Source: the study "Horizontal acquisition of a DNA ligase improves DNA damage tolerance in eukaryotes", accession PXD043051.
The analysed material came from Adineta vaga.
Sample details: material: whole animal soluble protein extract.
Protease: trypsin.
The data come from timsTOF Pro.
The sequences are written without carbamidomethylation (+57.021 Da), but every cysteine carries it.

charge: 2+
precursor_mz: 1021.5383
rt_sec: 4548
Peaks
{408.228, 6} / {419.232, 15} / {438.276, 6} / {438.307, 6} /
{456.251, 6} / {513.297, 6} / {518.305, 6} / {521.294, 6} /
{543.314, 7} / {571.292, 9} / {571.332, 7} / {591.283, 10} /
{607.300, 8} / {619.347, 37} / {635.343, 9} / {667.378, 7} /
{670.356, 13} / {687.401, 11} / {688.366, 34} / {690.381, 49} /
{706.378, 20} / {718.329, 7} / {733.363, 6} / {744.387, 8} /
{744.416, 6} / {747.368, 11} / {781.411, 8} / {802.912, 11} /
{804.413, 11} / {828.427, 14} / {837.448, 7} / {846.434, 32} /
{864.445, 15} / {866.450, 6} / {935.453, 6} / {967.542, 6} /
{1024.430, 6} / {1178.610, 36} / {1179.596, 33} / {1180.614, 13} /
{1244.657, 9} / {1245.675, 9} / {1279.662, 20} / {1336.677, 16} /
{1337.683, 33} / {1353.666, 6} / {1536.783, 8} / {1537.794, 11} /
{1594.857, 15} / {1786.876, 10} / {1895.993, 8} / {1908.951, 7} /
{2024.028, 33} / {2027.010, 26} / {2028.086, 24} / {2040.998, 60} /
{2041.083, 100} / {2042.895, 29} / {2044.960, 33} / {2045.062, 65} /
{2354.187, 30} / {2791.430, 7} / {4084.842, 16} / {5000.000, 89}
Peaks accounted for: 419.232 (b4), 607.300 (b6), 619.347 (y5), 688.366 (b7-H2O), 690.381 (y6), 706.378 (b7), 846.434 (b9-H2O), 864.445 (b9), 1178.610 (y10), 1279.662 (y11), 1336.677 (y12), 1536.783 (y14), 1537.794 (y14 isotope), 1786.876 (y16)
Proposed sequence: ALAYSTVGTPDYIAPEVFK
Estimated probability: 0.90
Modifications: none; Intensity explained: 26%; Bond coverage: 9 of 18; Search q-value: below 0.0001; Precursor neutral mass: 2041.062 Da; Order not shown by the fragments: A1-A3, P10-I13, P15-K19